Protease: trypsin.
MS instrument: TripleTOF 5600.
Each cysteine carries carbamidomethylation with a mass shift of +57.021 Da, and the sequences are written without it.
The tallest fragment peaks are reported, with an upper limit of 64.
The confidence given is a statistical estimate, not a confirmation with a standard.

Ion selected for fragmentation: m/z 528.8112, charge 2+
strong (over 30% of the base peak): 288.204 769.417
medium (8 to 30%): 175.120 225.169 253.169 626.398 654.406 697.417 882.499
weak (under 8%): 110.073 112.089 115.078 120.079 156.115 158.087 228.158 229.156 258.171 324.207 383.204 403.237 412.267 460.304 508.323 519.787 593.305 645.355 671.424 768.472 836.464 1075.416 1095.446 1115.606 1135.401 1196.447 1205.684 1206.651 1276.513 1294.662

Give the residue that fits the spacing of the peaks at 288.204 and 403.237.
Delta = 115.033; match: aspartate (D) (residue mass 115.027).

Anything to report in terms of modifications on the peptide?
No, nothing to report.

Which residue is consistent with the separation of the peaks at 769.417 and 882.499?
The distance between the peaks is 113.082, which fits the residue mass of leucine or isoleucine (L/I), 113.084.

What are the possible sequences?
AALRLEDLR - 95%

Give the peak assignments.
112.089 immonium R-NH3; 175.120 y1; 288.204 y2; 403.237 y3; 412.267 b4; 508.323 b5-NH3; 626.398 a6; 645.355 y5; 654.406 b6; 769.417 b7; 882.499 b8

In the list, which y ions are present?
y1, y2, y3 and y5.